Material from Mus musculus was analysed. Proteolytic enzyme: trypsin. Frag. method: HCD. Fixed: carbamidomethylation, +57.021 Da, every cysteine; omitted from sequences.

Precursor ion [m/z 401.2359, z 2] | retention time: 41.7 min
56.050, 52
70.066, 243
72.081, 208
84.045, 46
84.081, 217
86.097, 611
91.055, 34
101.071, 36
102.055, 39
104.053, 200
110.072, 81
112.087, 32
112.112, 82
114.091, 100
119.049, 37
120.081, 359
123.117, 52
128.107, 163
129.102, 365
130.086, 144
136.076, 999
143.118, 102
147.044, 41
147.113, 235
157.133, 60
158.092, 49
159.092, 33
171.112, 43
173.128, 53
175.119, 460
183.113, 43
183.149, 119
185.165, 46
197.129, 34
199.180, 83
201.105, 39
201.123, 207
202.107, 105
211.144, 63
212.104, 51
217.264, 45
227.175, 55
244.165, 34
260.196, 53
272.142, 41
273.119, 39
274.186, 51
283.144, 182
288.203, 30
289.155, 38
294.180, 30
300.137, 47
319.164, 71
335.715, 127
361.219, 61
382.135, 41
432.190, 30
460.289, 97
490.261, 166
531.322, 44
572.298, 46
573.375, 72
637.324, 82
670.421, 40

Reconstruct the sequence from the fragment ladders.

Precursor m/z 401.2359 at 2+ works out to 800.457 Da neutral mass.

y fragments, read from the C-terminus, starting with one water and one proton (19.018):
y1 175.119: +156.101 = R
y3 361.219: +186.100 = possibly S + V
y4 460.289: +99.070 = V
y5 573.375: +113.086 = L/I
y6 670.421: +97.046 = P
How far from the last y ion to MH+? 131.04 = M

So far the sequence reads MPLV(186.100 Da)R, with masses in place of the unread parts. L is written for L/I.

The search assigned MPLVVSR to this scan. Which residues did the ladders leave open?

The gap of 186.100 is VS, calculated 186.100.
The peptide's calculated mass is 800.458 Da.

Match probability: 98%
Peak annotations: 175.119 y1, 361.219 y3, 460.289 y4, 573.375 y5, 670.421 y6, 335.715 y6^2, 158.092 y1-17, 201.105 a2, 70.066 immonium P, 72.081 immonium V, 86.097 immonium L/I, 104.053 immonium M, 112.087 immonium R-17